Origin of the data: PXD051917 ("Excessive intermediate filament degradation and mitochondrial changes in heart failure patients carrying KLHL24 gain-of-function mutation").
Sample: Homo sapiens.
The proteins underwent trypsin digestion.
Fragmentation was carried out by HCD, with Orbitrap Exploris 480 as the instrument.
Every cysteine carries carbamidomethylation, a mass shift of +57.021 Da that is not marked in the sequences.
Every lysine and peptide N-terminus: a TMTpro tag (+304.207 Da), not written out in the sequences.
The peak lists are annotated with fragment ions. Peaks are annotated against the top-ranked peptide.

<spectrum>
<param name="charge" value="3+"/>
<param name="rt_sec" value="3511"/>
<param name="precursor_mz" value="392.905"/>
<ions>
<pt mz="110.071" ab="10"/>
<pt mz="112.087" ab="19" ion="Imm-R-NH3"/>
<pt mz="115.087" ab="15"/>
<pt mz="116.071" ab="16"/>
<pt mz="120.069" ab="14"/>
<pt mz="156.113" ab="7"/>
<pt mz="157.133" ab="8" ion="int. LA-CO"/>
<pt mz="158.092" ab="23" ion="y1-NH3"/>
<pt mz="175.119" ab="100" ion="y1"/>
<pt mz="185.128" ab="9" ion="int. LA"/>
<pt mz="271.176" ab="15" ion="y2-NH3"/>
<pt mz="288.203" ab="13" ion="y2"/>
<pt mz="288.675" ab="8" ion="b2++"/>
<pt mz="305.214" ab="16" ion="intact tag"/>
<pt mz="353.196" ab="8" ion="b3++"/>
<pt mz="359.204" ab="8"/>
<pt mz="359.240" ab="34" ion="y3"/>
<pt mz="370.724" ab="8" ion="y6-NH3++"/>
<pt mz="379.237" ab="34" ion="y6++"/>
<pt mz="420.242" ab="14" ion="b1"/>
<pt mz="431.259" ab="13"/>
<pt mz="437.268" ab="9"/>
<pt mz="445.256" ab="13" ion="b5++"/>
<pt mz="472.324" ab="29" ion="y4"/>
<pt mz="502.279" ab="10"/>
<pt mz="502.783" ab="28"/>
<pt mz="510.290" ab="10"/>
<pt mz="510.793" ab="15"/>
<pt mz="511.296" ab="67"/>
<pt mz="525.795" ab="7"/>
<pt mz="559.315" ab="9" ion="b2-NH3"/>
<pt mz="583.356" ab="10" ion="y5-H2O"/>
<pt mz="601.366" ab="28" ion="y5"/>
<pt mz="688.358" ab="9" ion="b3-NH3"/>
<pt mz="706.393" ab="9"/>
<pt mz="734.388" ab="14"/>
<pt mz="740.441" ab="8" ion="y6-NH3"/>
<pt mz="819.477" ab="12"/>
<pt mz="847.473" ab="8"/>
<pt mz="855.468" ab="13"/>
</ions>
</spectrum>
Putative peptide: DRELALR
Estimated probability: 0.99
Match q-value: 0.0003
Source protein: Unconventional myosin-VI (MYO6, Q9UM54)
Protein's organism: Homo sapiens
Measured neutral mass: 1175.693 Da